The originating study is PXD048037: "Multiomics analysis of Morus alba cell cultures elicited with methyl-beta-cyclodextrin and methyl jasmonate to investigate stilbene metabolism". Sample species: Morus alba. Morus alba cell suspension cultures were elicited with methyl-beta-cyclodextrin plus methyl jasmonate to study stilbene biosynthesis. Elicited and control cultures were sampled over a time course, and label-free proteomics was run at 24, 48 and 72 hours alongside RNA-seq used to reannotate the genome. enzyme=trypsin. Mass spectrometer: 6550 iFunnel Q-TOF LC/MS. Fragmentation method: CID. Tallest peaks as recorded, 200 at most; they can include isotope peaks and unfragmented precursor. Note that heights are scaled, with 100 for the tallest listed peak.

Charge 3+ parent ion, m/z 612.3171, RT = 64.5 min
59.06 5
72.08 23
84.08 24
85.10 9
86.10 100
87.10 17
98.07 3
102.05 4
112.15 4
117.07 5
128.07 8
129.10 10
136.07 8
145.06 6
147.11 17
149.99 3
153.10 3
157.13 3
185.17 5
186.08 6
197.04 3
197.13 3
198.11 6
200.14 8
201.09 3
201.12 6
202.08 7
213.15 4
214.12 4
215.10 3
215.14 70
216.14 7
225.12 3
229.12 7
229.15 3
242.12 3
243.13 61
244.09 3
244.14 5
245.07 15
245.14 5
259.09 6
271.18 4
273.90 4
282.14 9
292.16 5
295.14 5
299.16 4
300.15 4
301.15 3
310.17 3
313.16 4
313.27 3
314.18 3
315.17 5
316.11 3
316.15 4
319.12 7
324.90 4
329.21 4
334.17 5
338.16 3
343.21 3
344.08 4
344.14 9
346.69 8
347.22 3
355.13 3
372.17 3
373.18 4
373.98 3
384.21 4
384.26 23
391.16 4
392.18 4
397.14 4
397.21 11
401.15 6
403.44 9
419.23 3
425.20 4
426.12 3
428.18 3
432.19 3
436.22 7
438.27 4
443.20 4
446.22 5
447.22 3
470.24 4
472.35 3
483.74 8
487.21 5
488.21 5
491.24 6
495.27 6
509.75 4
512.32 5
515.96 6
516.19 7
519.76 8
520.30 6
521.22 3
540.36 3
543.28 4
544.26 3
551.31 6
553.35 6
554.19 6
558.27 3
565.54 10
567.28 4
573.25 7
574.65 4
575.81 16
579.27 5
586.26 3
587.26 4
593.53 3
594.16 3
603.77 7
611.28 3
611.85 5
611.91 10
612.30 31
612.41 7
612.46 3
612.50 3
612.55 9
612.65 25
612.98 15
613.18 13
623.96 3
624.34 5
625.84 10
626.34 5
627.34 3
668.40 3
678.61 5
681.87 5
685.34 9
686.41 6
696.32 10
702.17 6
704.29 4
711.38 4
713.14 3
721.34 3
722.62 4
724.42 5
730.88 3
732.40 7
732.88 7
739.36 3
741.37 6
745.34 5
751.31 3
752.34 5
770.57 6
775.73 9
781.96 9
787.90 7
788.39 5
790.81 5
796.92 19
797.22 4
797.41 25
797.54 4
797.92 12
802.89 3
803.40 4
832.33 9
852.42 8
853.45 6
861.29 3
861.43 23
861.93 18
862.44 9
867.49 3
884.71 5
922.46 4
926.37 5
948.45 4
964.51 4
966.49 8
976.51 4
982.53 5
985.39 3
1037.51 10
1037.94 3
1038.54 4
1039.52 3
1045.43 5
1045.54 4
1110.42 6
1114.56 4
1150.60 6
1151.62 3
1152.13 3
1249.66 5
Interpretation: LEEDVVIANLDADKYK
Chance of being right: 99%
Formula: C81H131N19O29
Monoisotopic mass: 1833.9360 Da
Precursor mass error: -3.6 ppm
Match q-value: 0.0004
Protein match: protein disulfide-isomerase (L484_001906, W9R6P5)
Neutral mass: 1833.929 Da
Order not shown by the fragments: N9-L10, A12-D13, K14-Y15
What each peak is: 147.11 [y1], 438.27 [y3], 624.34 [y5], 739.36 [y6], 966.49 [y8], 483.74 [y8^2], 1037.51 [y9], 1150.60 [y10], 575.81 [y10^2], 1249.66 [y11], 732.40 [y13^2], 796.92 [y14^2], 861.43 [y15^2], 243.13 [b2], 372.17 [b3], 487.21 [b4], 685.34 [b6], 721.34 [y6-18], 567.28 [y10-17^2], 787.90 [y14-18^2], 852.42 [y15-18^2], 225.12 [b2-18], 215.14 [a2], 72.08 [imm(V)], 86.10 [imm(L/I)], 102.05 [imm(E)], 136.07 [imm(Y)], 244.14 [b2+i], 788.39 [y14-18^2+i], 861.93 [y15^2+i], 862.44 [y15^2+2i]